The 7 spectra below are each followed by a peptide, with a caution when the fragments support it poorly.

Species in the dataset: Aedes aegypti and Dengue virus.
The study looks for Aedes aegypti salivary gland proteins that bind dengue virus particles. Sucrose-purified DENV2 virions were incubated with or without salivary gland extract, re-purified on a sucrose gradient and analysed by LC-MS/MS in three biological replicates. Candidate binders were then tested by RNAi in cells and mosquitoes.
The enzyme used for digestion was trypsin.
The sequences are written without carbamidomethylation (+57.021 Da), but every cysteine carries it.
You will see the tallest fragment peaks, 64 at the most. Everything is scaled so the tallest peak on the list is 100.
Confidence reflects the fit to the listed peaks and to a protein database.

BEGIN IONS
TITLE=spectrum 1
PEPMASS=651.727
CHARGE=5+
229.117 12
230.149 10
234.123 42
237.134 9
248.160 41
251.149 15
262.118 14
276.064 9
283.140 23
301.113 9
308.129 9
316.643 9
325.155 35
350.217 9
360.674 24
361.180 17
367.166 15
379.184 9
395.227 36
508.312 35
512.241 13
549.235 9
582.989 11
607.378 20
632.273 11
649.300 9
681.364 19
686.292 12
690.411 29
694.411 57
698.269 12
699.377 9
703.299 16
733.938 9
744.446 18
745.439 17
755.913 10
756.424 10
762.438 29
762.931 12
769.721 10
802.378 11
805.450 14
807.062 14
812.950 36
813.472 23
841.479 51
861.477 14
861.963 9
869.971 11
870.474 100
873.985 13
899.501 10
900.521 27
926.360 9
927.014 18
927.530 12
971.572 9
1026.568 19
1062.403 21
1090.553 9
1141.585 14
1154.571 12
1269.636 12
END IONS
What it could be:
1) (+26.02)-QQTQHAVEGDCDIHVLKQDGQFSVLFTK: 0.85
Modifications: an acetaldehyde adduct on the N-terminus
Monoisotopic mass: 3253.5826 Da
Ion assignments: 229.117 internal VE | 230.149 y2-H2O | 237.134 internal HV | 248.160 y2 | 251.149 internal IH | 276.064 internal DC | 283.140 b2 | 301.113 internal QDG | 316.643 b5-NH3++ | 325.155 b5++ | 350.217 internal IHV | 360.674 b6++ | 367.166 b3-NH3 | 395.227 y3 | 508.312 y4 | 512.241 b4 | 549.235 b14+++ | 582.989 y15+++ | 607.378 y5 | 632.273 b5-NH3 | 649.300 b5 | 694.411 y6 | 699.377 y12++ | 755.913 y13++ | 769.721 y20+++ | 802.378 b7-NH3 | 805.450 y14++ | 841.479 y7 | 873.985 y15++ | 1026.568 y9 | 1141.585 y10 | 1269.636 y11

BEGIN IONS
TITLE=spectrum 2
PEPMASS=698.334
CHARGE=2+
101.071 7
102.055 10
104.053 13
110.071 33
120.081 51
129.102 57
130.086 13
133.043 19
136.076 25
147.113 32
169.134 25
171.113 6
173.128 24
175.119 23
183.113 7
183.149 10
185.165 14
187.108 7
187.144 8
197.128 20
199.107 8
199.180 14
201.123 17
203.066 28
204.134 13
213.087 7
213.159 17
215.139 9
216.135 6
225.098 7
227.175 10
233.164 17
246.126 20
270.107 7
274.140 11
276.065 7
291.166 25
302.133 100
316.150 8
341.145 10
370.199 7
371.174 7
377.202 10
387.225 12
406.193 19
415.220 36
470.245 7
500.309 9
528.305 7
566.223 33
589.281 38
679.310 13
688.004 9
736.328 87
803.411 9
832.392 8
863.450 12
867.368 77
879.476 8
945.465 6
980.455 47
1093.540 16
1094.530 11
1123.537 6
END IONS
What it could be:
1) SDVLLMGLCDSGK as its M+1 isotope: 0.90
Modifications: only the fixed ones
Chemical formula: C57H99N15O21S2
Monoisotopic mass: 1393.6581 Da
Ion assignments: 104.053 Imm-M | 129.102 y1-H2O | 130.086 y1-NH3 | 133.043 Imm-C(cam) | 147.113 y1 | 171.113 internal GL | 185.165 internal VL-CO | 187.108 y2-NH3 | 199.180 internal LL-CO | 203.066 b2 | 204.134 y2 | 213.159 internal VL | 227.175 internal LL | 274.140 a3 | 276.065 internal CD | 291.166 y3 | 302.133 b3 | 387.225 a4 | 406.193 y4 | 415.220 b4 | 500.309 a5 | 528.305 b5 | 566.223 y5 | 679.310 y6 | 736.328 y7 | 867.368 y8 | 980.455 y9 | 1093.540 y10

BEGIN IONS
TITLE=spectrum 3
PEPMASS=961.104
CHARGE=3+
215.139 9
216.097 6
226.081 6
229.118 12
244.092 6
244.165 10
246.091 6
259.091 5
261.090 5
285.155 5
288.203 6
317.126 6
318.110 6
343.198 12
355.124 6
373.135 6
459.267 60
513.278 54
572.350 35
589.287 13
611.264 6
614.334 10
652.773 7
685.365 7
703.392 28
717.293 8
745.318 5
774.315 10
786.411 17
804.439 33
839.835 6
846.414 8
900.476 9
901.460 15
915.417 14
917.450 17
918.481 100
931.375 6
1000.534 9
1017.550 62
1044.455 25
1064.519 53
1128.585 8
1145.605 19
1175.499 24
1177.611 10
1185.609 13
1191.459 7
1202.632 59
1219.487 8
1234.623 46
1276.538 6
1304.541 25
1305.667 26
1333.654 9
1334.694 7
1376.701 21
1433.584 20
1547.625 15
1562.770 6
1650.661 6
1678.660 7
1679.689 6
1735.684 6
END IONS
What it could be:
1) ITNDAREDEMEENMGQVNTMIGNLR as its M+1 isotope: 0.99
Modifications: none
Chemical formula: C114H190N36O45S3
Monoisotopic mass: 2879.2848 Da
Ion assignments: 215.139 b2 | 216.097 internal TN | 226.081 internal EN-H2O | 244.092 internal EN | 246.091 internal NM | 259.091 internal EE | 261.090 internal EM | 285.155 internal GQV | 288.203 y2 | 317.126 internal MGQ | 355.124 internal EEN-H2O | 373.135 internal EEN | 459.267 y4 | 572.350 y5 | 652.773 b11++ | 703.392 y6 | 717.293 b12++ | 774.315 b13++ | 804.439 y7 | 839.835 b14++ | 900.476 y8-H2O | 901.460 y8-NH3 | 915.417 b8 | 918.481 y8 | 1017.550 y9 | 1044.455 b9 | 1128.585 y10-NH3 | 1145.605 y10 | 1175.499 b10 | 1185.609 y11-NH3 | 1202.632 y11 | 1276.538 a11 | 1304.541 b11 | 1433.584 b12 | 1547.625 b13 | 1650.661 a14 | 1678.660 b14 | 1735.684 b15

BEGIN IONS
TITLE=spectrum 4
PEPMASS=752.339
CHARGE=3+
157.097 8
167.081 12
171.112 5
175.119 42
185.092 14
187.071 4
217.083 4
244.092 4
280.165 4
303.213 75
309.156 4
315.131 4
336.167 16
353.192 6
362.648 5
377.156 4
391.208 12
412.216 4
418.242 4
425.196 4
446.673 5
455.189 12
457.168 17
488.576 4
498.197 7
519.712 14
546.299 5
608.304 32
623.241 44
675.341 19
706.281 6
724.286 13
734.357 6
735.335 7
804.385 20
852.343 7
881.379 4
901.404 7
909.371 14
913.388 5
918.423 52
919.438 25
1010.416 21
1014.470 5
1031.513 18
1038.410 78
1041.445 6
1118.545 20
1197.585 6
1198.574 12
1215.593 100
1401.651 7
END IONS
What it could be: unknown

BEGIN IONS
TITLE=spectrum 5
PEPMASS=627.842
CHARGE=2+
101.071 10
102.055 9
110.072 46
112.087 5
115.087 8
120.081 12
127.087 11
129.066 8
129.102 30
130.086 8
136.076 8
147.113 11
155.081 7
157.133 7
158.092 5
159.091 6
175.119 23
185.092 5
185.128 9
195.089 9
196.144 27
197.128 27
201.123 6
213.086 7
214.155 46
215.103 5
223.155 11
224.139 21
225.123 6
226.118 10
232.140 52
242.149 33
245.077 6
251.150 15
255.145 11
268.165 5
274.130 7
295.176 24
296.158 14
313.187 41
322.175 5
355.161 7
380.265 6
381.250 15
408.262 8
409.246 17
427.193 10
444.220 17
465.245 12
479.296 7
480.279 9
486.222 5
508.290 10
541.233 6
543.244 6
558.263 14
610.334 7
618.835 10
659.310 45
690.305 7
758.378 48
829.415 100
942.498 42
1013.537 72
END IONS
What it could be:
1) QLAIAVTNPN(+0.98)GR: 0.98
Modifications: deamidation on N10
Chemical formula: C53H91N17O18
Monoisotopic mass: 1253.6728 Da
Ion assignments: 101.071 a1 | 112.087 Imm-R-NH3 | 157.133 internal LA-CO | 158.092 y1-NH3 | 175.119 y1 | 185.092 internal PN(+0.98)-CO | 185.128 internal LA | 201.123 internal VT | 213.086 internal PN(+0.98) | 214.155 a2 | 224.139 b2-H2O | 225.123 b2-NH3 | 232.140 y2 | 242.149 b2 | 295.176 b3-H2O | 296.158 b3-NH3 | 313.187 b3 | 408.262 b4-H2O | 409.246 b4-NH3 | 427.193 y4-NH3 | 444.220 y4 | 479.296 b5-H2O | 480.279 b5-NH3 | 541.233 y5-NH3 | 558.263 y5 | 618.835 prec-H2O++ | 659.310 y6 | 758.378 y7 | 829.415 y8 | 942.498 y9 | 1013.537 y10

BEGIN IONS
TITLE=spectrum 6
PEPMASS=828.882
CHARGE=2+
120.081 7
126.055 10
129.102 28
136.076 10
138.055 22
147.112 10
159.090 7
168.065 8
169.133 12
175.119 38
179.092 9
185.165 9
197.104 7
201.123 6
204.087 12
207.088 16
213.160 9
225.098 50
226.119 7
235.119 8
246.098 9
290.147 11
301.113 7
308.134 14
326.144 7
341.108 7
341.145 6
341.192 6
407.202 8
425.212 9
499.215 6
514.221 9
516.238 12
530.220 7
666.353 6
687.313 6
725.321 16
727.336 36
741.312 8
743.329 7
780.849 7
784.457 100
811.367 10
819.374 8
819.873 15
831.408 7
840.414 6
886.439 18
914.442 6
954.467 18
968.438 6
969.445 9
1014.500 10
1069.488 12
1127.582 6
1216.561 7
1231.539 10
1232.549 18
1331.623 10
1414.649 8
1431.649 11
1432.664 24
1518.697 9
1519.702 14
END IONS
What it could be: not identified

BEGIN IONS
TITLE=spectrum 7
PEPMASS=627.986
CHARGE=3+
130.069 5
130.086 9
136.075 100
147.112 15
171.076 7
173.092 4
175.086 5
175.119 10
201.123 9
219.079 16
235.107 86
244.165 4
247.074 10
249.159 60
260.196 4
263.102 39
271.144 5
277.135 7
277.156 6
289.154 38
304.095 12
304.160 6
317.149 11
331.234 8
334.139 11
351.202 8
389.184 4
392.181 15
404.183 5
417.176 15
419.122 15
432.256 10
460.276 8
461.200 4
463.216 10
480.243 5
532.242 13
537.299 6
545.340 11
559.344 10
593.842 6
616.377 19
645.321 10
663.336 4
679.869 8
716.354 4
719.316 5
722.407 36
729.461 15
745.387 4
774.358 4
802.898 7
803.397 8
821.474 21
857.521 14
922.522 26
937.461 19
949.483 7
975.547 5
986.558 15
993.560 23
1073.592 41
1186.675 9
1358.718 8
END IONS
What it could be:
1) FLDM(+15.99)GDISEQLALKER as its M+1 isotope: 0.98
Modifications: oxidation on M4
Chemical formula: C81H133N21O28S
Monoisotopic mass: 1879.9350 Da
Ion assignments: 175.119 y1 | 304.160 y2 | 432.256 y3 | 537.299 y9++ | 545.340 y4 | 593.842 y10++ | 616.377 y5 | 679.869 y12++ | 729.461 y6 | 857.521 y7 | 986.558 y8 | 1073.592 y9 | 1186.675 y10 | 1358.718 y12